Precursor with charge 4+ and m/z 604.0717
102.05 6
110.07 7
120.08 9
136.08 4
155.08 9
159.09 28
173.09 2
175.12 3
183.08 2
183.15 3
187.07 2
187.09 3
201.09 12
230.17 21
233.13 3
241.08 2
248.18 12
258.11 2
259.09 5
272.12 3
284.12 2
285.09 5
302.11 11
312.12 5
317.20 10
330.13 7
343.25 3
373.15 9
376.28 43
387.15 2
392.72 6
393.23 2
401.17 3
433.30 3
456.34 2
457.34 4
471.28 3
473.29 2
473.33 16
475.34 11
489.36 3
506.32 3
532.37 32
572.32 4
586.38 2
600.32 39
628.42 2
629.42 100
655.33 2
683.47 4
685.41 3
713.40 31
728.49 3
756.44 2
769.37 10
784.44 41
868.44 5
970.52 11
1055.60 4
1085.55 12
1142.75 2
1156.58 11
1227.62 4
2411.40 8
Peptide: [+229.1629]-SPGELAWDAAEEAEVPGVK[+229.1629] (0.99)
Chemical formula: C102[13C]8H171N23[15N]2O35; Error: -0.1 ppm; Explained intensity: 79%; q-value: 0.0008; Observed mass: 2412.258 Da; Residues the ladder does not order: P2-G3, E11-E14
Ions assigned:
629.42 → y4
376.28 → y1
784.44 → b6
600.32 → b4
532.37 → y3
713.40 → b5
159.09 → Imm-W
230.17 → intact tag
1085.55 → b8
201.09 → int. AE
1156.58 → b9
970.52 → b7
302.11 → int. WD
475.34 → y2
317.20 → b1
373.15 → int. AWD
155.08 → int. PG
330.13 → int. AEE
102.05 → Imm-E
312.12 → int. AEE-18
259.09 → int. EE
572.32 → a4
1227.62 → b10
471.28 → b3
401.17 → int. AAEE
272.12 → int. AAE
728.49 → y5
685.41 → a5
241.08 → int. EE-18
284.12 → int. PGE
756.44 → a6
173.09 → int. AE-28
258.11 → int. DAA
183.08 → int. AE-18
387.15 → int. DAAE
187.07 → int. GE

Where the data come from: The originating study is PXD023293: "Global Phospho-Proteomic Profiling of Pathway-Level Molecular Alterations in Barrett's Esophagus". This sample is of Homo sapiens origin. Conditions of this sample: material: esophageal biopsy; multiplexed: Barrett's esophagus, paired adjacent normal and non-Barrett's control biopsies. Digestion protease: trypsin. MS/MS acquired on Q Exactive HF-X. Note that fragments of known charge are reported as if singly charged.